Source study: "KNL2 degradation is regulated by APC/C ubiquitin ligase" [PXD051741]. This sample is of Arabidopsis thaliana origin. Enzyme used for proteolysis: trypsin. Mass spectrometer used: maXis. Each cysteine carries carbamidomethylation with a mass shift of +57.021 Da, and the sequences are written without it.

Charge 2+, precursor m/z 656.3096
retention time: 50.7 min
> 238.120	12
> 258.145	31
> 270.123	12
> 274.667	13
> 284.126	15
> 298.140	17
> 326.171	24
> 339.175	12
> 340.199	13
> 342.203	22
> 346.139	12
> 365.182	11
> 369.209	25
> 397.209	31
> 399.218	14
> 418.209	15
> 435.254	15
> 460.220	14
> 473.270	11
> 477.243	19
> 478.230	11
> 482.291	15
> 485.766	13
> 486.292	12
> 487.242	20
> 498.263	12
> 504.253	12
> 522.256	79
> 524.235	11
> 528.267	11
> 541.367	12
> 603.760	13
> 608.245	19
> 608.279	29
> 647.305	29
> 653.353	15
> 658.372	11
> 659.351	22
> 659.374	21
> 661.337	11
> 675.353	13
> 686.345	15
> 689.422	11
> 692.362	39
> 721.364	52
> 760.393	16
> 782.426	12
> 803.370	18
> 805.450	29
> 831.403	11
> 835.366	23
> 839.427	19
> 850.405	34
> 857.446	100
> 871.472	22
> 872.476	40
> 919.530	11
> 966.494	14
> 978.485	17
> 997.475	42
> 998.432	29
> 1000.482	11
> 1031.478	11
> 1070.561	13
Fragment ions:
y6: 721.364
y8: 997.475
y7: 850.405
prec-H2O++: 647.305
y5: 608.279
y4: 477.243
Leading candidate: QWFELMQSSR
Reliability: very strong
Elemental formula: C58H86N16O17S
Calculated mass: 1310.6078 Da
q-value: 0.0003
Residues the ladder does not order: Q1-W2, Q7-R10